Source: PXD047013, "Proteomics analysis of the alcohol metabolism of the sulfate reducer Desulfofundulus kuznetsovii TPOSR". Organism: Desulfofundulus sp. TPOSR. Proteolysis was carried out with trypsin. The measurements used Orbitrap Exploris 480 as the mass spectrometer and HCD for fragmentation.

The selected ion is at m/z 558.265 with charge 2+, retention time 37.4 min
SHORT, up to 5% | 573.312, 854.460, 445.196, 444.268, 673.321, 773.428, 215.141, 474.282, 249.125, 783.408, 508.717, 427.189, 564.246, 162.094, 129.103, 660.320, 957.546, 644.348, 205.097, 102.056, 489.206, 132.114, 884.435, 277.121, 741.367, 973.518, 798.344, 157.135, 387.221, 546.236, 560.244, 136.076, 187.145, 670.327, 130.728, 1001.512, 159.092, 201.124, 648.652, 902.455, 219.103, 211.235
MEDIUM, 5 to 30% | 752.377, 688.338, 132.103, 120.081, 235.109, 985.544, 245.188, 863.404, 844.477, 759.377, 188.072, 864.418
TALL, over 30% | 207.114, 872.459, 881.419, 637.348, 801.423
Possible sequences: {"SFEDYRLW": "99%"}
Modified residues: none
Calculated monoisotopic mass: 1114.5084 Da
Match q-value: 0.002
From protein: Iron-only hydrogenase maturation protein HydE (SAMN02745219_01260, A0A1M6ENJ0)
Residues: 145-152
Matched peaks: 102.056 is imm. E; 120.081 is imm. F; 136.076 is imm. Y; 159.092 is imm. W; 205.097 is y1; 207.114 is a2; 235.109 is b2; 249.125 is internal-FE-CO; 277.121 is internal-FE; 474.282 is y3; 564.246 is internal-EDYR; 637.348 is y4; 752.377 is y5; 798.344 is b6; 863.404 is y6-H2O; 881.419 is y6